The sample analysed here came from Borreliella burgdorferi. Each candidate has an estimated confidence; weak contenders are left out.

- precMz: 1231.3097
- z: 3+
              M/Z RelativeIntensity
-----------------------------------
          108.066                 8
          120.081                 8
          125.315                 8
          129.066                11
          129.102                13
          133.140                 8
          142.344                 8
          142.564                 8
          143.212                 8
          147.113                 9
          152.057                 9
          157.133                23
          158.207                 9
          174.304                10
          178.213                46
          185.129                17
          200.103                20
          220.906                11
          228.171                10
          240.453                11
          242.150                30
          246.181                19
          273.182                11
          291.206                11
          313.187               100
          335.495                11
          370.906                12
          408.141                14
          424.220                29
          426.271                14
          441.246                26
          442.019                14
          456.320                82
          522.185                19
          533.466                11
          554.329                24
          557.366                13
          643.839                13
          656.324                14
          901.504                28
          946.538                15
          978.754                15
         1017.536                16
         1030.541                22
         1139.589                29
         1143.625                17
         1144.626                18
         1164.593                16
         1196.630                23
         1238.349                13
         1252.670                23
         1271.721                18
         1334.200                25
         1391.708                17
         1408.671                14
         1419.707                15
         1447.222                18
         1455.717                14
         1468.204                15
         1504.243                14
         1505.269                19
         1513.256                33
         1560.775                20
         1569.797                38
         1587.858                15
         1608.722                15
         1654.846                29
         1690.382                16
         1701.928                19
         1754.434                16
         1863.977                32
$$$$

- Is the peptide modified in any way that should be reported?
  Yes, it has deamidation on N15.

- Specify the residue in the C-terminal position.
  Lysine, K.

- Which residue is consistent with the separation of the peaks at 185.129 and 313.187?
  Gap: 128.058 | Match: glutamine (Q) | Residue mass: 128.059

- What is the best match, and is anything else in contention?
  ALQAGILNEDYIIEN[+0.9840]GIYNSLDKIESQETPIVK
Chance of being right: 0.95
Could also be: none close

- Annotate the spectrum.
  147.113 is y1, 246.181 is y2, 456.320 is y4, 557.366 is y5, 901.504 is y8, 1030.541 is y9, 1143.625 is y10, 1271.721 is y11, 1863.977 is y16, 1017.536 is y18 2+, 1139.589 is y20 2+, 1252.670 is y22 2+, 1334.200 is y23 2+, 1391.708 is y24 2+, 1513.256 is y26 2+, 1569.797 is y27 2+, 1654.846 is y29 2+, 1690.382 is y30 2+, 185.129 is b2, 313.187 is b3, 441.246 is b5, 554.329 is b6, 129.102 is y1-H2O, 228.171 is y2-H2O, 1447.222 is y25-H2O 2+, 1504.243 is y26-H2O 2+, 1560.775 is y27-H2O 2+, 424.220 is b5-NH3, 157.133 is a2, 129.066 is int. AG, 200.103 is int. QA, 242.150 is int. LQ, 408.141 is int. EDY, 522.185 is int. NEDY, 1144.626 is y10 isotope

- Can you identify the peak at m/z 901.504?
  m/z 901.504 is labelled y8, which refers to the last 8 residues (SQETPIVK), charge 1+.